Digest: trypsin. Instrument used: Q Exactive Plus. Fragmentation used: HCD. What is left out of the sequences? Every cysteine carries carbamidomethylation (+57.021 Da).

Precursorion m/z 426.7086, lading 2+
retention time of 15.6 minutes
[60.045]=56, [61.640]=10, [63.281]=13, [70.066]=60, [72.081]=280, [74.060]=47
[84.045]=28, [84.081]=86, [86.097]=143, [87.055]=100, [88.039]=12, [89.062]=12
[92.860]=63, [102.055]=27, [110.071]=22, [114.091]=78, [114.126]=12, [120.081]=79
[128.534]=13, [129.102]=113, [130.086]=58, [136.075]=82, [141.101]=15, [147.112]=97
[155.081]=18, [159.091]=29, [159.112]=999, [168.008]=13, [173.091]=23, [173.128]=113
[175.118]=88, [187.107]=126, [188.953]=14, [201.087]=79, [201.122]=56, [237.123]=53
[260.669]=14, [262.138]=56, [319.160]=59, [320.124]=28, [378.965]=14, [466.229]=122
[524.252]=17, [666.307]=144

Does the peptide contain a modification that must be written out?
Negative.

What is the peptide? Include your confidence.
SVAEFGDK [0.98]

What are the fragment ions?
a1 60.045
V immonium 72.081
E-H2O immonium 84.045
K-NH3 immonium 84.081
D immonium 88.039
E immonium 102.055
F immonium 120.081
y1-H2O 129.102
y1-NH3 130.086
y1 147.112
a2 159.112
int(AE-CO) 173.091
b2 187.107
int(AE) 201.087
y2 262.138
y3 319.160
int(FGD) 320.124
y4 466.229
y6 666.307

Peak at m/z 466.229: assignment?
The ion at m/z 466.229 is y4, corresponding to the last 4 residues (FGDK), charge 1+.

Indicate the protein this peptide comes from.
Chaperone protein DnaK (dnaK_1, A0A9W6GRY0, Methylocystis echinoides), residues 544 to 551 (shared; other genes: 1).

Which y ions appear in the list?
y1, y2, y3, y4 and y6.

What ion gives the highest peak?
You are looking at a2 at m/z 159.112, which corresponds to the first 2 residues (SV), charge 1+, minus CO.